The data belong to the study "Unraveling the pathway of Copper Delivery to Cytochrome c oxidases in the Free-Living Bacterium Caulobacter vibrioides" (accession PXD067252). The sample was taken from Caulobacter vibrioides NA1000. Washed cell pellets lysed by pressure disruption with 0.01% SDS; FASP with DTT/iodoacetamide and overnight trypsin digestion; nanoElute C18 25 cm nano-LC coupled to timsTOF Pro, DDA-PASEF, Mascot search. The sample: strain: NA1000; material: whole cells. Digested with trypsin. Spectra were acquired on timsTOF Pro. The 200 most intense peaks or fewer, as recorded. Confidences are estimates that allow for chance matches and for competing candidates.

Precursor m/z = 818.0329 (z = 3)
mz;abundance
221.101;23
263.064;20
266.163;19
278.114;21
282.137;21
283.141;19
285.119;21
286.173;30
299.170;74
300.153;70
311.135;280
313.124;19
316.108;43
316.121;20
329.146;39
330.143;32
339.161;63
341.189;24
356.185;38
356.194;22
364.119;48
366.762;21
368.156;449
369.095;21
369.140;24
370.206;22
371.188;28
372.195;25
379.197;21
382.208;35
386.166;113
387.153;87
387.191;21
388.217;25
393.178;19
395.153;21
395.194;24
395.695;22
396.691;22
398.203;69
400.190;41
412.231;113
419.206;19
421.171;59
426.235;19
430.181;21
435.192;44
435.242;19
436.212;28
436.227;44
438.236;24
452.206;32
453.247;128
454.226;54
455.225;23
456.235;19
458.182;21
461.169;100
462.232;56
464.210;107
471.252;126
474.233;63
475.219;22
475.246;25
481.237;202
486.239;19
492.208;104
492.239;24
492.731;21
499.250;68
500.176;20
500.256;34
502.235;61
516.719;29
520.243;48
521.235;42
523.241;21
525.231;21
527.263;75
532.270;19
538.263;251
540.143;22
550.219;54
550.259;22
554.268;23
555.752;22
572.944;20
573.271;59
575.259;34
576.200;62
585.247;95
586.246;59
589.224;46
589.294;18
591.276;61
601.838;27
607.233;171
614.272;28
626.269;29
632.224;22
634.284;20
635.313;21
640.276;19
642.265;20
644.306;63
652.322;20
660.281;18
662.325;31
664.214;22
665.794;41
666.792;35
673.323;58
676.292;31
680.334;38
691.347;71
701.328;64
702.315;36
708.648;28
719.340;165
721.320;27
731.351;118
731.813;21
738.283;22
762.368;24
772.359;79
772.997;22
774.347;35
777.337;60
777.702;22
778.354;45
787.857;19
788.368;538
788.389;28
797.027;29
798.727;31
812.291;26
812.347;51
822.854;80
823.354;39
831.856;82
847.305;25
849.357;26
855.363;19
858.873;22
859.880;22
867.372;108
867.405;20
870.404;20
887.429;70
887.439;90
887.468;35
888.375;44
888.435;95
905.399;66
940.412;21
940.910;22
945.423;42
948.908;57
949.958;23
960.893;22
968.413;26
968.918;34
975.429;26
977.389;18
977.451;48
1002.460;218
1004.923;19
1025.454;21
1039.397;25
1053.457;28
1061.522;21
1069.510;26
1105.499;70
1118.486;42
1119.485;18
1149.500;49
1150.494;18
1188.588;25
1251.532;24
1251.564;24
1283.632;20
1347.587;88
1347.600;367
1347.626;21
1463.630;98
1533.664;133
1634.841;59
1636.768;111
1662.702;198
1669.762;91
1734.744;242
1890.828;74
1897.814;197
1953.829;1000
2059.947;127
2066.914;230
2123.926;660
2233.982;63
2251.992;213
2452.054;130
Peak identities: 341.189 = y3; 412.231 = y4; 527.263 = y5; 731.351 = y7; 788.368 = y8; 887.439 = y9; 1002.460 = y10; 1149.500 = y11; 575.259 = y11++; 1347.600 = y13; 731.813 = y14++; 1533.664 = y15; 1662.702 = y16; 831.856 = y16++; 867.372 = y17++; 948.908 = y18++; 1953.829 = y19; 2066.914 = y20; 2123.926 = y21; 708.648 = y21+++; 2251.992 = y22; 329.146 = b3; 386.166 = b4; 499.250 = b5; 719.340 = b7; 266.163 = y2-H2O; 870.404 = y9-NH3; 492.731 = y10-H2O++; 665.794 = y13-NH3++; 822.854 = y16-H2O++; 858.873 = y17-NH3++; 968.413 = y19-H2O++; 1025.454 = y20-NH3++; 2059.947 = y21-CH4SO; 1053.457 = y21-H2O++; 2233.982 = y22-H2O; 311.135 = b3-H2O; 368.156 = b4-H2O; 369.140 = b4-NH3; 481.237 = b5-H2O; 538.263 = b6-H2O; 701.328 = b7-H2O; 702.315 = b7-NH3; 772.359 = b8-H2O; 812.347 = precursor-NH3+++; 299.170 = int. QGL; 356.194 = int. QGLG; 364.119 = int. TM(+15.99)D; 370.206 = int. AQGL; 387.153 = int. AEAD; 421.171 = int. GYAE; 461.169 = int. DPTM(+15.99); 500.256 = b5 isotope; 823.354 = y16-H2O++ isotope; 888.435 = y9 isotope; 968.918 = y19-H2O++ isotope; 1150.494 = y11 isotope
Possible identities:
1) EAQGLGYAEADPTM(+15.99)DVGGFDAGHK [very strong, 99%]
Modifications: oxidation on M14 | Formula: C104H154N28O39S | Error: +4.9 ppm | Backbone bonds with an ion: 18 of 23 | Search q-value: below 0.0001 | Species: Caulobacter vibrioides | Residues the ladder does not order: E1-A2, P12-T13, G18-F19, G22-K24